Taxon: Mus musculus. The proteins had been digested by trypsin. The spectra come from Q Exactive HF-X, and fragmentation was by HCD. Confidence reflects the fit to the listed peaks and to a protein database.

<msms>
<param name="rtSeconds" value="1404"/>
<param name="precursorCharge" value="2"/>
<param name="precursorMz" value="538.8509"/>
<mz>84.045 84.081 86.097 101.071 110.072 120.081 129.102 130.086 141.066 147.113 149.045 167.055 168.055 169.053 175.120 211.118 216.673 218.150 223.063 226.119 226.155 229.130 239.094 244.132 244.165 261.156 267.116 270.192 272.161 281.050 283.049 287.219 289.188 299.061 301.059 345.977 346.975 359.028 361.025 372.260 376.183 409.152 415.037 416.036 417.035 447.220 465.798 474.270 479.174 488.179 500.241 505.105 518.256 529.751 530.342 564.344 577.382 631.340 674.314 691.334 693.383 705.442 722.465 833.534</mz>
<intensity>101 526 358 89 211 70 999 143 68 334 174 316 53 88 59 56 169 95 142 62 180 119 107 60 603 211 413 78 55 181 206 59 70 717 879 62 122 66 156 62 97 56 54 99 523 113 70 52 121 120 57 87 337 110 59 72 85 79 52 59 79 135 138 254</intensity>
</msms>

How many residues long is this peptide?
It contains 9 residues.

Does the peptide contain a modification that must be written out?
Modifications to report: none.

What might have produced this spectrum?
1. RLPPIQKPK [firm]

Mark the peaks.
Q-NH3 immonium 84.05 | K-NH3 immonium 84.08 | L/I immonium 86.10 | Q immonium 101.07 | y1-H2O 129.10 | y1-NH3 130.09 | y1 147.11 | y2-H2O 226.16 | y2 244.17 | b2 270.19 | y3 372.26 | b8++ 465.80 | prec-NH3++ 530.34 | b5 577.38 | b6 705.44 | b7 833.53

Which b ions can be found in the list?
b2, b5, b6, b7 and b8.